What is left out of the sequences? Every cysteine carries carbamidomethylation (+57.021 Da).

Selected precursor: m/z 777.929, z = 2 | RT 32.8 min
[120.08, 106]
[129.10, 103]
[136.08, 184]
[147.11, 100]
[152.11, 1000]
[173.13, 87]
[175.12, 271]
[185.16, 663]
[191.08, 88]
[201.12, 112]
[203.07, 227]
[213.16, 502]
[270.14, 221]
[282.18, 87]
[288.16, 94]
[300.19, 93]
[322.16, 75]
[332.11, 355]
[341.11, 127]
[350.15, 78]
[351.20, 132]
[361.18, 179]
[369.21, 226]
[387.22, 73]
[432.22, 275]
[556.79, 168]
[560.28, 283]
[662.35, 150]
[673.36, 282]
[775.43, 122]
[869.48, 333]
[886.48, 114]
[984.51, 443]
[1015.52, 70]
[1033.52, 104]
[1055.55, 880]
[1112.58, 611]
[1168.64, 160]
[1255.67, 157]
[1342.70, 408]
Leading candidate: VLSSIADK[Crotonyl]LQAGER
ID confidence: 0.99
Other contenders: n/a
Mods: crotonylation on K8
Calculated mass: 1553.8413 Da
Backbone bonds with an ion: 11 of 13
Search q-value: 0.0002
Source protein: Pantothenate synthetase (panC, Q8X930)
Location: 207-220
Observed mass: 1553.843 Da
Ion assignments: 1055.55 y9, 185.16 a2, 213.16 b2, 984.51 y8, 1342.70 y12, 869.48 y7, 560.28 y5, 673.36 y6, 432.22 y4, 175.12 y1, 369.21 b4-H2O, 270.14 int(LSS-H2O), 361.18 y3, 1168.64 y10, 1255.67 y11, 201.12 int(LS), 288.16 int(LSS), 300.19 b3, 282.18 b3-H2O, 173.13 int(LS-CO), 387.22 b4

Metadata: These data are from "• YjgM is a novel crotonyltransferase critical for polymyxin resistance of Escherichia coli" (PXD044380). The biological source of the sample is Escherichia coli. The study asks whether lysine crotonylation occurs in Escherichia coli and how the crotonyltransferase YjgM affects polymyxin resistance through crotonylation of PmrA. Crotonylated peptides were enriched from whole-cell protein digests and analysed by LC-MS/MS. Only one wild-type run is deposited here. Sample conditions: material: whole-cell protein; genotype: wild type; extract: crotonyl-lysine peptide enrichment. The proteins underwent trypsin digestion. Spectra from Q Exactive, fragmentation method HCD.